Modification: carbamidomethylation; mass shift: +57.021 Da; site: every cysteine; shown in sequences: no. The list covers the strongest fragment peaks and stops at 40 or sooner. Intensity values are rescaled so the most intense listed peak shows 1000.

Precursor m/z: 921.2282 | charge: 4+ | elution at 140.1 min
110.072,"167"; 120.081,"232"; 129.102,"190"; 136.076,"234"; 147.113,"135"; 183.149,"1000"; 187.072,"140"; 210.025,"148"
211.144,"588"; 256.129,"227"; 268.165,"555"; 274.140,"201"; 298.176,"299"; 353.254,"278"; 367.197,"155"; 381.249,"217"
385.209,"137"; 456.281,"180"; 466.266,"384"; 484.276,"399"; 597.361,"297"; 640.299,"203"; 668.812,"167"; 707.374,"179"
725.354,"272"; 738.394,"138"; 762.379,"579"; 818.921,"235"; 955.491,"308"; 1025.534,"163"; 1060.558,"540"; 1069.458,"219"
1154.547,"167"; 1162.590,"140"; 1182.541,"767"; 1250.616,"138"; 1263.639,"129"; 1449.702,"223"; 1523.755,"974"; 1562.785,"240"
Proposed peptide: GEEEPFHSVGLPIGLPLSSVIPYTHFDVQFLEK
Confidence in the match: highly likely
Theoretical neutral mass: 3680.8767 Da; Precursor mass error: +1.9 ppm; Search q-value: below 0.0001; Protein: Myomesin 2 (Myom2, Q14BI5); Residues: 251-283; Neutral mass: 3680.884 Da; Residues the ladder does not order: G1-E2, E3-G10, I13-G14, P16-L17, S18-V20, P22-Y23, F26-E32
Peak identities: 183.149 -> int. LP-CO; 1523.755 -> y12; 1182.541 -> b11; 211.144 -> int. LP; 762.379 -> y12²⁺; 268.165 -> int. GLP; 1060.558 -> y18²⁺; 484.276 -> int. PLSSV; 955.491 -> y16²⁺; 298.176 -> int. PLS; 597.361 -> int. PLSSVI; 725.354 -> b14²⁺; 1562.785 -> b15; 818.921 -> y13²⁺; 136.076 -> Imm-Y; 120.081 -> Imm-F; 256.129 -> int. SSV-H2O; 1449.702 -> b14; 1069.458 -> b10; 381.249 -> int. GLPI; 640.299 -> b12²⁺; 274.140 -> int. SSV; 129.102 -> y1-H2O; 707.374 -> y18³⁺; 110.072 -> Imm-H; 1154.547 -> a11; 1025.534 -> y8; 187.072 -> b2; 1162.590 -> y9; 385.209 -> int. PLSS; 147.113 -> y1; 1263.639 -> y10

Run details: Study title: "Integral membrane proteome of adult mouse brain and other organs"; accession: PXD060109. The sample was taken from Mus musculus. Proteins were proteolysed with trypsin.